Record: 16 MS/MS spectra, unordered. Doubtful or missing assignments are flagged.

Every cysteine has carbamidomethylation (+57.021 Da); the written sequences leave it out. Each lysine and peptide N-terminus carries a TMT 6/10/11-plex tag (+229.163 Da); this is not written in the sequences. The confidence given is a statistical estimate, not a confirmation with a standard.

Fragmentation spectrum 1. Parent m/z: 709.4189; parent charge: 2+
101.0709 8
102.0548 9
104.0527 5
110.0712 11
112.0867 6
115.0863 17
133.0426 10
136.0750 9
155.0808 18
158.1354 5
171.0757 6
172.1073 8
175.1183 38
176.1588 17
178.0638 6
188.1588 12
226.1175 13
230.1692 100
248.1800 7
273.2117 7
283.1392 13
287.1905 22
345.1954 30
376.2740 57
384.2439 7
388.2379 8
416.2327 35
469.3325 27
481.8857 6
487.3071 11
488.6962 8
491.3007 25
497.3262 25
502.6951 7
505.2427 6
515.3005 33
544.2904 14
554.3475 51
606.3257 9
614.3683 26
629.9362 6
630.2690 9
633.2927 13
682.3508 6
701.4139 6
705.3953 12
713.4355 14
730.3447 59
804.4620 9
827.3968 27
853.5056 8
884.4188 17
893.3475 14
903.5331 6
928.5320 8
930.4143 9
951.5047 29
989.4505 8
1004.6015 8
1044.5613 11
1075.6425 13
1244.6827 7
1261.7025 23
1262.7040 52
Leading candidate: no confident match

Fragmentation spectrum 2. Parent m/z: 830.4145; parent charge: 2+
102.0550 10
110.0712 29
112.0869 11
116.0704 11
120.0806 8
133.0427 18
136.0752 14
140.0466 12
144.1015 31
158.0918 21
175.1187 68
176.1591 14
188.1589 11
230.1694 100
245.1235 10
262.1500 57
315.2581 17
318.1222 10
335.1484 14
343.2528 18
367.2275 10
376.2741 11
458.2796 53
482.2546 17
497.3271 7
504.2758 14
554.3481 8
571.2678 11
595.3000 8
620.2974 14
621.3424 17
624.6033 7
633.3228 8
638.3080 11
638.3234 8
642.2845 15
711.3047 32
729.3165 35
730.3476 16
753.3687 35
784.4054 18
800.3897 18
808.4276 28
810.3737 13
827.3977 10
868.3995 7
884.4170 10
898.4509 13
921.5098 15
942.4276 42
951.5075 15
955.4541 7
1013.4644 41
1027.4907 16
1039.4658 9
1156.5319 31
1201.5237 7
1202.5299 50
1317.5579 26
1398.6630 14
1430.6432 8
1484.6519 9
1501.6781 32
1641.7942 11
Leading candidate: no confident match

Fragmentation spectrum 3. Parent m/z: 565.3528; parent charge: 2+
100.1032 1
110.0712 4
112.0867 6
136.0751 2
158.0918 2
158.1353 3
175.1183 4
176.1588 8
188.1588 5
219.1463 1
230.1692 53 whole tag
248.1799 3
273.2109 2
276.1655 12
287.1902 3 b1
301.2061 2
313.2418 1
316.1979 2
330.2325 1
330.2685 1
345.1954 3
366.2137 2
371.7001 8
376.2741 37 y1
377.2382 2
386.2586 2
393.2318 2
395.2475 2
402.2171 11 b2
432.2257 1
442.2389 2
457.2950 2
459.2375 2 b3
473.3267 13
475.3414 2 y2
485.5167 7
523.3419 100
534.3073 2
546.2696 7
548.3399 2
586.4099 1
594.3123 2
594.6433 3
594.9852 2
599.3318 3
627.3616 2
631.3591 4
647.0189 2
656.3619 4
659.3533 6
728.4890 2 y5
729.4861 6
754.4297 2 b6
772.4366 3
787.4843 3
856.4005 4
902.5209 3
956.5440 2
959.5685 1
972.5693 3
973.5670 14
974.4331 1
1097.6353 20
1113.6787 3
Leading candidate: GDGPVVK, toss-up, 50%

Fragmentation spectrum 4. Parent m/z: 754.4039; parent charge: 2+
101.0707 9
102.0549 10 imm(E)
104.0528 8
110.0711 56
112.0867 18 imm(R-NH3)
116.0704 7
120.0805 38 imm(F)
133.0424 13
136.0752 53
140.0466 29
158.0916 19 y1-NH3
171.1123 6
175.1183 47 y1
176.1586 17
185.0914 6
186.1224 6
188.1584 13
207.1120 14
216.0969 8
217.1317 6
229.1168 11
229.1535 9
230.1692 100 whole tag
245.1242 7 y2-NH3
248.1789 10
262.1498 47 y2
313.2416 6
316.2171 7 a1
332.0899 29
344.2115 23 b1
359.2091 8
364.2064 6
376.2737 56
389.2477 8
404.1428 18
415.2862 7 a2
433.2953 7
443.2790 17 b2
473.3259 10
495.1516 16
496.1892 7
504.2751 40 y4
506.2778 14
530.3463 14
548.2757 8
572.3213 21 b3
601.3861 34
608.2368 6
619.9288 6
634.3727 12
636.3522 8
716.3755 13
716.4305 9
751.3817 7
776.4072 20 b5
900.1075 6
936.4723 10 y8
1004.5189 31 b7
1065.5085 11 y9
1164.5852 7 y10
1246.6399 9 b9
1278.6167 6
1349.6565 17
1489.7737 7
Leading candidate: NVEFGLDLESR, likely, 80%

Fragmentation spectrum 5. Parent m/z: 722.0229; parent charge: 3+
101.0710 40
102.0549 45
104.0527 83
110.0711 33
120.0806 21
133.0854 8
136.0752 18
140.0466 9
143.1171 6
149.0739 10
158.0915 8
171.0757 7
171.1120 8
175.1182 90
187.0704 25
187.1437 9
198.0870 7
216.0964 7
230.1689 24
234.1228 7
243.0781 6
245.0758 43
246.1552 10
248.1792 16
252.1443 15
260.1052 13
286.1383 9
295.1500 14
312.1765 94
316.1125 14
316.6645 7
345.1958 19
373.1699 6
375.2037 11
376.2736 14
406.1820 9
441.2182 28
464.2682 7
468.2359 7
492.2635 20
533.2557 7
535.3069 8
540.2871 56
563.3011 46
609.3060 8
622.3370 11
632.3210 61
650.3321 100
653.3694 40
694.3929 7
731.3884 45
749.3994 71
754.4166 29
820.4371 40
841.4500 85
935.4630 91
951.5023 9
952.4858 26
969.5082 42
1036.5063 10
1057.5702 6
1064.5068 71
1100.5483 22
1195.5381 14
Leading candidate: unidentified

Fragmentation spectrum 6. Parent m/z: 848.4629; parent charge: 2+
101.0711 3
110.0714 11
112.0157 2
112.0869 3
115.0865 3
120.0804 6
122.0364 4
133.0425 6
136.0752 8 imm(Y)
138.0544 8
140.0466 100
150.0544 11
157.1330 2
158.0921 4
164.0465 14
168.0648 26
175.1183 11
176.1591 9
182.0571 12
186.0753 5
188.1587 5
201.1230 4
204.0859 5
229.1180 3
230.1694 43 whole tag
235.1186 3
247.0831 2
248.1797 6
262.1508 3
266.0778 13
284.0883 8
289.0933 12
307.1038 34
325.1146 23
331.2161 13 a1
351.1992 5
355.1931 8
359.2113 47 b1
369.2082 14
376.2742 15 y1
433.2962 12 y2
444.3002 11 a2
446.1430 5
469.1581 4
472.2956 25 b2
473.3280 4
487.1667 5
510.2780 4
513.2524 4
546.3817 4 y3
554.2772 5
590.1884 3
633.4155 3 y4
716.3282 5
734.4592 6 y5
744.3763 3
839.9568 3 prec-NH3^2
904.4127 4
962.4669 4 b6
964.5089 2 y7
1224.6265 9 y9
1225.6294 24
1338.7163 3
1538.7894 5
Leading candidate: EIPYDDTSLGK, very likely, 95%
Theoretical neutral mass: 1694.9133 Da
Explained intensity: 31%
Residues the ladder does not order: P3-Y4

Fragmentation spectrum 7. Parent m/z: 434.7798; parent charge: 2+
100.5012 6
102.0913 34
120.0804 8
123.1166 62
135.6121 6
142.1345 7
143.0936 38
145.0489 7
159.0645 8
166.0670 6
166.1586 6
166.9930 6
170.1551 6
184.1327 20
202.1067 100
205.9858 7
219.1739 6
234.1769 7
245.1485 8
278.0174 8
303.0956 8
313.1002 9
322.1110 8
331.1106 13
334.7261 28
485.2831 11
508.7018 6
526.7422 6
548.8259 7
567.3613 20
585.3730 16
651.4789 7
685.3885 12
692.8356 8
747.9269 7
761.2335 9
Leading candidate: none found

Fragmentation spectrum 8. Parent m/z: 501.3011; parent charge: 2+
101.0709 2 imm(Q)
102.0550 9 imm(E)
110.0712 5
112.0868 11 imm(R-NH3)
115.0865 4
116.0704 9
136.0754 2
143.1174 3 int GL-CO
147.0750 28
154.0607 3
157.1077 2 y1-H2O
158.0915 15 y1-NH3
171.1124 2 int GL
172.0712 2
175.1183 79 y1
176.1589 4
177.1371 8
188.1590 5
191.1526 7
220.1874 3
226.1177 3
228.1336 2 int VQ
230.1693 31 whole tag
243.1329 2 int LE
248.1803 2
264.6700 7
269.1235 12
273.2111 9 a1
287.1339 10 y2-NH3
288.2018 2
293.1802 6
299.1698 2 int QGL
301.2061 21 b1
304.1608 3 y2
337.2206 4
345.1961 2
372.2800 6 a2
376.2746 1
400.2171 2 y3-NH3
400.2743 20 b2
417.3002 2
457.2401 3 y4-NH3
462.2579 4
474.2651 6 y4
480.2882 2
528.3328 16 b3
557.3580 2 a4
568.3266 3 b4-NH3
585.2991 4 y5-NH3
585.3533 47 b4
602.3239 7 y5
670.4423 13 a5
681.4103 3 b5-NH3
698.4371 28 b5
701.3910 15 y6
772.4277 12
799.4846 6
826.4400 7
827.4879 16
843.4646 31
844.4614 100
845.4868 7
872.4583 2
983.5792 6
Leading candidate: AVQGLER, very likely, 90%
Theoretical neutral mass: 1000.5868 Da
Explained intensity: 54%
Residues the ladder does not order: none

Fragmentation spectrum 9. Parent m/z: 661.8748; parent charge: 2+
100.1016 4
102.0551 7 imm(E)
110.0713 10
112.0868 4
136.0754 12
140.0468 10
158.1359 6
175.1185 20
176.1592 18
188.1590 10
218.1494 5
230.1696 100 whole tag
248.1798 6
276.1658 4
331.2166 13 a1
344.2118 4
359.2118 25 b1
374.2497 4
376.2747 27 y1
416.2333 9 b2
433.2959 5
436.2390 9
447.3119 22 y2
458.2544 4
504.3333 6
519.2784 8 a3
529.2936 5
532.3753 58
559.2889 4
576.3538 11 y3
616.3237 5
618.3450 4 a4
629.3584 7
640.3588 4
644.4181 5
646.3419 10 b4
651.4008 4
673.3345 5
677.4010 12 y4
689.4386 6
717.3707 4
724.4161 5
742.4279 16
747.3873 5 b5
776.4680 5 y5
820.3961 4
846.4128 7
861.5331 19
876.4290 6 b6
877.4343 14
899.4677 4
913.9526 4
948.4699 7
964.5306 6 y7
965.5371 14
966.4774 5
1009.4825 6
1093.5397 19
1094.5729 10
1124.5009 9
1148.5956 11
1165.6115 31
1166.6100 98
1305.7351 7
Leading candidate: EGMVTEAK, near certain, 98%
Theoretical neutral mass: 1321.7317 Da
Explained intensity: 33%
Residues the ladder does not order: none

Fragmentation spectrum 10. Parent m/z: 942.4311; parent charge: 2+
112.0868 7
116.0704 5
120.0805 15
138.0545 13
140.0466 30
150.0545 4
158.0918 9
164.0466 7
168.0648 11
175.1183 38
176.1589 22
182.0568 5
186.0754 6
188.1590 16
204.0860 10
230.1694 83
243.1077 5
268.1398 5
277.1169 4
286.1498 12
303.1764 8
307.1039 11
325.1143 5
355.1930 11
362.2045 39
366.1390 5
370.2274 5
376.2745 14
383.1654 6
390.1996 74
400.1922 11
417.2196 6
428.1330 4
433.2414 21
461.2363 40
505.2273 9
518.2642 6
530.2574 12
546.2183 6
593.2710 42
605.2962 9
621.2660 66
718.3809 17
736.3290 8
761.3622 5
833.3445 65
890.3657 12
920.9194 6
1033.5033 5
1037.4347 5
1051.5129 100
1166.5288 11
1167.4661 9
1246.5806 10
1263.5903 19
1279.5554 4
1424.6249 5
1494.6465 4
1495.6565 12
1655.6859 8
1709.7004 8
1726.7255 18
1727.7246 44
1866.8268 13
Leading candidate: no confident match

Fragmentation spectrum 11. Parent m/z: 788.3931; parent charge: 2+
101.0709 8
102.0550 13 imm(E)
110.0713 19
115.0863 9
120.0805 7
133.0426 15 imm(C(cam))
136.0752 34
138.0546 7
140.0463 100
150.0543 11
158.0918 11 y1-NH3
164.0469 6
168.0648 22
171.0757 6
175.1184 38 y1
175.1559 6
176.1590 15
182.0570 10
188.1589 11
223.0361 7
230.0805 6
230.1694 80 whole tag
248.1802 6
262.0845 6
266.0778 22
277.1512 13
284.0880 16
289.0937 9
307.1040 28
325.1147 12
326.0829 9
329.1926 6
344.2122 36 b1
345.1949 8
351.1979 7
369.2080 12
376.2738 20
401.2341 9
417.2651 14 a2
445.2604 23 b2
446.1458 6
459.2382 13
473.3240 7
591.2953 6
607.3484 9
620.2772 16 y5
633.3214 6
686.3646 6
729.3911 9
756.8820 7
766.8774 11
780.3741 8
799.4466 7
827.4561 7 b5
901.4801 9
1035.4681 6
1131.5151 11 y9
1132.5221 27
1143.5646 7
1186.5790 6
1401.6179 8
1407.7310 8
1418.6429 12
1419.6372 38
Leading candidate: NTPWVEGECVR, likely, 75%

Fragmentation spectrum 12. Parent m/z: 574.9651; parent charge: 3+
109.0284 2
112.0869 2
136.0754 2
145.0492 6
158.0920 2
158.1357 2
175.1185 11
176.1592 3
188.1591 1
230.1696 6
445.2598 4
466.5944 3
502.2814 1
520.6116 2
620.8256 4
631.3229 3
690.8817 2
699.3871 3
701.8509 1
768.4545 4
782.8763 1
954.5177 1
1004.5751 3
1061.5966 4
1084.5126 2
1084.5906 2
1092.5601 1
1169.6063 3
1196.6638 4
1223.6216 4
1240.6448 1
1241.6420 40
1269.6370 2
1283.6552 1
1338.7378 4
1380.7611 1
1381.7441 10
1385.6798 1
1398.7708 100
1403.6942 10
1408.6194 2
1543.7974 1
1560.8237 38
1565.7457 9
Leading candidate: no peptide assigned

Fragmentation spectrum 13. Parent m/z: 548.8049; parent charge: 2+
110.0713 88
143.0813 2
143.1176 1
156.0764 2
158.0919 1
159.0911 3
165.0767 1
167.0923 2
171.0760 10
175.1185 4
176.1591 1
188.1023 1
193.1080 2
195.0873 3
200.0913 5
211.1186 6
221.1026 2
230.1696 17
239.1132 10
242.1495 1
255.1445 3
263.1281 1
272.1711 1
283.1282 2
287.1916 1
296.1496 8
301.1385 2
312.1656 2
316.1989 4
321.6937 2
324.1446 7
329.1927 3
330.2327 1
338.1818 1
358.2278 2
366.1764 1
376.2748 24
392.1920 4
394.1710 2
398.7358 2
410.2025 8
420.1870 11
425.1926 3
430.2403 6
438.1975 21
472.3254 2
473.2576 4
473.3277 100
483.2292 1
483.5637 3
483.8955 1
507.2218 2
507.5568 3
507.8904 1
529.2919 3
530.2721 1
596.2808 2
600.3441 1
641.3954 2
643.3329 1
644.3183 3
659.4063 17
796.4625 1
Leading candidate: not identified

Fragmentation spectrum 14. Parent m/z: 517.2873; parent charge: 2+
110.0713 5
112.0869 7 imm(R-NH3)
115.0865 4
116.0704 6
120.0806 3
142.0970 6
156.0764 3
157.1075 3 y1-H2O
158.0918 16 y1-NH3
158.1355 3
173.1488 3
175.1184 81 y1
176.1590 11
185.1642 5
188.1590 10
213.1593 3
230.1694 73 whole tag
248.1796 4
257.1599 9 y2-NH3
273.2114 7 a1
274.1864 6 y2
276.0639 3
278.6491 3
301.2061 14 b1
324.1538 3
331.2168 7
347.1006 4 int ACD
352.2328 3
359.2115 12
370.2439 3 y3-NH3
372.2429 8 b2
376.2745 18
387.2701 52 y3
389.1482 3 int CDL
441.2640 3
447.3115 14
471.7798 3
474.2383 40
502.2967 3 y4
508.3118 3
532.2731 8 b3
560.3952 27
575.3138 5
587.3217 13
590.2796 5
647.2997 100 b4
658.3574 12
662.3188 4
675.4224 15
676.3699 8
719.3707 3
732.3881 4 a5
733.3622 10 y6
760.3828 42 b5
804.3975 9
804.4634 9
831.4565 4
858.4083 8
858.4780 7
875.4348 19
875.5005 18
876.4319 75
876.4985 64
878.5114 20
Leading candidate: AACDLVR, very likely, 85%
Theoretical neutral mass: 1032.5589 Da
Explained intensity: 47%
Residues the ladder does not order: none

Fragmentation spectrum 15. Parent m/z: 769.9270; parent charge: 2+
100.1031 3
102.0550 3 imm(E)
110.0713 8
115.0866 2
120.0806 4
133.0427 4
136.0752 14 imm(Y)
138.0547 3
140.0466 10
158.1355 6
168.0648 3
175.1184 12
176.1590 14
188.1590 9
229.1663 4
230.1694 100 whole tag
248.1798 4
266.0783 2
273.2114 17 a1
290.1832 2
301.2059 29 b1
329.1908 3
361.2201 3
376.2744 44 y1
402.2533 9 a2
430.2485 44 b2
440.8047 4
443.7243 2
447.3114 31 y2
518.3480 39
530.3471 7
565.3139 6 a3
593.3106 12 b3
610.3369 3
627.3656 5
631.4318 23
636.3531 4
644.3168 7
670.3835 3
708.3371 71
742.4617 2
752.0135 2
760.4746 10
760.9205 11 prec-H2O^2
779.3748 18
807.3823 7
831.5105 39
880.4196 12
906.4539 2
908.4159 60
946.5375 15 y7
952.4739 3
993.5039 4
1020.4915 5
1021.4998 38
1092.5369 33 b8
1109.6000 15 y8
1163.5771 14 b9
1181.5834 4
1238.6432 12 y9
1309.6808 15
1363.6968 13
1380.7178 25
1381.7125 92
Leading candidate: AEYEEAIGAK, toss-up, 50%

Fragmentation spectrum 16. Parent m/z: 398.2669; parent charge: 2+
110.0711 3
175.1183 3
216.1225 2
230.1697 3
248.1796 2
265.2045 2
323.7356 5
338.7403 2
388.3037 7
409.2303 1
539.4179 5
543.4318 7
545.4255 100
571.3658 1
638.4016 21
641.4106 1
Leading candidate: unassigned

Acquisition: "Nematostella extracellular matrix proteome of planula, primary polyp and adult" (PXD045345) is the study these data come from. Sample source (organism): Nematostella vectensis. The proteins were cleaved with trypsin. The mass spectrometer was Q Exactive.